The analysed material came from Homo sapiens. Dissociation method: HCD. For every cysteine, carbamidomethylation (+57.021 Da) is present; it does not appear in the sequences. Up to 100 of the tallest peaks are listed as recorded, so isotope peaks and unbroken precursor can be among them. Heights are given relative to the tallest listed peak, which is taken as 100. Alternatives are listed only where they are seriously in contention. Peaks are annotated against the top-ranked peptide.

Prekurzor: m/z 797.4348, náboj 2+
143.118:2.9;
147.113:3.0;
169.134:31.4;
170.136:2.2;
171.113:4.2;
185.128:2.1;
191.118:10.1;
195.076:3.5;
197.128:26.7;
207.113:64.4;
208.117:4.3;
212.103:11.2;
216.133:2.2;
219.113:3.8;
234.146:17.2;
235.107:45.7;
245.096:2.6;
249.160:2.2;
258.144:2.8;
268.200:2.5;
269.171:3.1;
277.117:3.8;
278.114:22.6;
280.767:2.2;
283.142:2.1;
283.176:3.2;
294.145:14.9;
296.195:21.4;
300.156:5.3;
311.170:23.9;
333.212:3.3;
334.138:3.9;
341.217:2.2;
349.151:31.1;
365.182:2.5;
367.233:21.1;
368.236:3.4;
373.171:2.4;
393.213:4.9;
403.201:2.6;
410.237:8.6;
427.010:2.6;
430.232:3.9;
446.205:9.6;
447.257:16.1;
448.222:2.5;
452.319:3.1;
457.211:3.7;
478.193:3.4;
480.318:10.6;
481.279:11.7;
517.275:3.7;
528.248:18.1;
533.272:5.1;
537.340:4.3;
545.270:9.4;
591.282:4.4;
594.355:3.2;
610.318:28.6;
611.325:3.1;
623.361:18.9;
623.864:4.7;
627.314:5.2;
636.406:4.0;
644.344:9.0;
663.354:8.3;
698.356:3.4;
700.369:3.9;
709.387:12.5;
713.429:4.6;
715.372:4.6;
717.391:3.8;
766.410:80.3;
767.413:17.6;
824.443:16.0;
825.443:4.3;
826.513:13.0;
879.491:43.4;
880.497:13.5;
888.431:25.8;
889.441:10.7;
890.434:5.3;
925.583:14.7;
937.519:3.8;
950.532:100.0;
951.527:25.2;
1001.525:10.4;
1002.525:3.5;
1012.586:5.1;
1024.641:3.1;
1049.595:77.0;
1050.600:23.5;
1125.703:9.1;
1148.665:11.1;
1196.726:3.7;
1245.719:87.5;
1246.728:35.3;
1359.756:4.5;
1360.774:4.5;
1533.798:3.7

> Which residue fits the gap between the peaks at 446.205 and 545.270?
The residue matching the gap of 99.065 is valine (V), residue mass 99.068.

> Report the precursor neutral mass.
1592.855 Da; that is (m/z − 1.00728) times 2.

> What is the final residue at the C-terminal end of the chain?
Lysine, written K.

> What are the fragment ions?
147.113 y1 +K, 234.146 y2 +S, 333.212 y3 +V, 447.257 y4 +N, 610.318 y5 +Y, 709.387 y6 +V, 766.410 y7 +G, 879.491 y8 +L, 950.532 y9 +A, 1049.595 y10 +V, 1148.665 y11 +V, 1245.719 y12 +P, 623.361 y12(2+), 1359.756 y13 +N, 235.107 b2 +AY, 349.151 b3 +N, 446.205 b4 +P, 545.270 b5 +V, 644.344 b6 +V, 715.372 b7 +A, 216.133 y2-H2O, 430.232 y4-NH3, 528.248 b5-NH3, 627.314 b6-NH3, 698.356 b7-NH3, 207.113 a2, 517.275 a5, 143.118 internal-VA-CO, 169.134 internal-PV-CO, 171.113 internal-VA, 185.128 internal-AL, 197.128 internal-PV, 212.103 internal-NP, 278.114 internal-YN, 296.195 internal-PVV, 311.170 internal-NPV, 341.217 internal-VALG, 367.233 internal-PVVA, 410.237 internal-NPVV, 480.318 internal-PVVAL, 537.340 internal-PVVALG, 170.136 internal-PV-CO isotope, 208.117 a2 isotope, 368.236 internal-PVVA isotope, 611.325 y5 isotope, 623.864 y12(2+) isotope, 767.413 y7 isotope, 880.497 y8 isotope, 951.527 y9 isotope, 1050.600 y10 isotope, 1246.728 y12 isotope

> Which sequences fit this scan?
AYNPVVALGVYNVSK, almost certain

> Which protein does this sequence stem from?
Dehydrogenase/reductase SDR family member 2, mitochondrial (DHRS2, Q13268), residues 175 to 189.

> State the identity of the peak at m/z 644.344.
The peak at m/z 644.344 is the ion b6, which here means the first 6 residues (AYNPVV), charge 1+.

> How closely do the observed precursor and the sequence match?
We calculate m/z 797.4354, so the error is -0.7 ppm.

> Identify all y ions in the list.
y1, y2, y3, y4, y5, y6, y7, y8, y9, y10, y11, y12 and y13.